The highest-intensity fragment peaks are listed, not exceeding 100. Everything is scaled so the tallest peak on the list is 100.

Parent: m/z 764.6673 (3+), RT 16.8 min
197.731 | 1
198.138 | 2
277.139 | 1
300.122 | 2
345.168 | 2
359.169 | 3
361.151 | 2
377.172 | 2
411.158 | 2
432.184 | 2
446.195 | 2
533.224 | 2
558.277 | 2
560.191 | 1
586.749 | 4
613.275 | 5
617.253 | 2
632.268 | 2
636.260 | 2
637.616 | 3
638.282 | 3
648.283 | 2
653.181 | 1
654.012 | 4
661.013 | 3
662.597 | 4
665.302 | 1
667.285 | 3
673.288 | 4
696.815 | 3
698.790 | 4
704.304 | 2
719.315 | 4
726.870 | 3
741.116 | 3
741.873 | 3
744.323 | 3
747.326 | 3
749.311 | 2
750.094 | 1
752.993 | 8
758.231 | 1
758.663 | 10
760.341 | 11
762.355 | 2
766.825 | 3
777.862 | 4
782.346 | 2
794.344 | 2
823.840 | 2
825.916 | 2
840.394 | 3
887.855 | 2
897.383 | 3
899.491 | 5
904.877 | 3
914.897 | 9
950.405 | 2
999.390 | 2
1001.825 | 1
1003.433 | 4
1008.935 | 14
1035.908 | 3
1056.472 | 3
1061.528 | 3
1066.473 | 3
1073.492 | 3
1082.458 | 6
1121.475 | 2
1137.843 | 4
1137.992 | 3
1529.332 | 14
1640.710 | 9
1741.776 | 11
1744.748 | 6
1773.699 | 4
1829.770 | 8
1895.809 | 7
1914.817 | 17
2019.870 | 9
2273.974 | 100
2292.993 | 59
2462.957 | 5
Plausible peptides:
#1 QFTSSTSYNRGDSTFESKSY: very high
Modifications: none
Error: -7.7 ppm
Explained intensity: 23%
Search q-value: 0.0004
Protein: Fibrinogen alpha chain (FGA, P02671)
Position in protein: 582-601
Taxon: Homo sapiens
Observed mass: 2290.980 Da
Order not shown by the fragments: S7-R10, G11-T14, K18-Y20
Annotation: 345.168: int. ESK; 359.169: b3-18; 377.172: b3; 446.195: b4-18; 533.224: b5-18; 586.749: b10^2; 613.275: y5; 758.663: prec-18^3; 760.341: y6; 766.825: b14^2; 904.877: b16^2; 914.897: y16^2; 999.390: b9-17; 1003.433: b18-18^2; 1008.935: y18^2; 1073.492: y19-18^2; 1082.458: y19^2; 1640.710: y14; 1741.776: y15; 1895.809: b17

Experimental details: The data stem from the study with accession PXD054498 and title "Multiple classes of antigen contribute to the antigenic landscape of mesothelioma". Sample species: Homo sapiens. There was no protease digestion in this experiment. Analysis was carried out on Bruker Daltonics timsTOF series.